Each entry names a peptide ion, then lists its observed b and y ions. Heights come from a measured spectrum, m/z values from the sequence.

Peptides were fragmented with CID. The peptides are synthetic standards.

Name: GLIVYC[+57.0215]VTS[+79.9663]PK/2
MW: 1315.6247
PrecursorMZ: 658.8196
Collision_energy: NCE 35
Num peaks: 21
244.166 70 y2+
284.197 260 b3+
306.144 10 y5++
383.265 270 b4+
386.159 30 y6++
411.164 999 y3+
512.212 110 y4+
517.225 40 y8++
546.329 330 b5+
573.767 450 y9++
611.280 120 y5+
630.309 180 y10++
706.359 70 b6+
771.311 340 y6+
805.428 40 b7+
906.475 490 b8+
934.374 649 y7+
1033.442 420 y8+
1073.474 30 b9+
1146.526 40 y9+
1170.526 20 b10+

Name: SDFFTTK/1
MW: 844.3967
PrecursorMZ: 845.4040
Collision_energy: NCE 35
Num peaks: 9
248.160 30 y2+
349.208 160 y3+
350.135 90 b3+
496.277 100 y4+
497.203 70 b4+
598.251 70 b5+
643.345 999 y5+
699.298 60 b6+
758.372 10 y6+

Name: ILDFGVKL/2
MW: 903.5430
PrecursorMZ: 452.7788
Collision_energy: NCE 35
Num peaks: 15
132.102 40 y1+
227.175 190 b2+
260.197 80 y2+
339.695 10 y6++
342.202 899 b3+
359.265 10 y3+
387.231 380 b7++
396.237 30 y7++
416.287 70 y4+
489.271 20 b4+
563.355 999 y5+
645.361 130 b6+
678.382 709 y6+
773.456 440 b7+
791.466 90 y7+

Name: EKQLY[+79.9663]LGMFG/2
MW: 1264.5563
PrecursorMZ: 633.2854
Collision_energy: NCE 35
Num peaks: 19
223.108 280 y2+
258.145 40 b2+
354.148 30 y3+
371.662 40 b5++
386.203 60 b3+
411.170 160 y4+
456.715 40 b7++
499.287 100 b4+
522.235 50 b8++
524.254 380 y5+
568.764 80 y9++
595.769 999 b9++
742.317 260 b5+
767.283 150 y6+
855.401 130 b6+
912.423 110 b7+
1008.426 50 y8+
1043.463 529 b8+
1136.521 20 y9+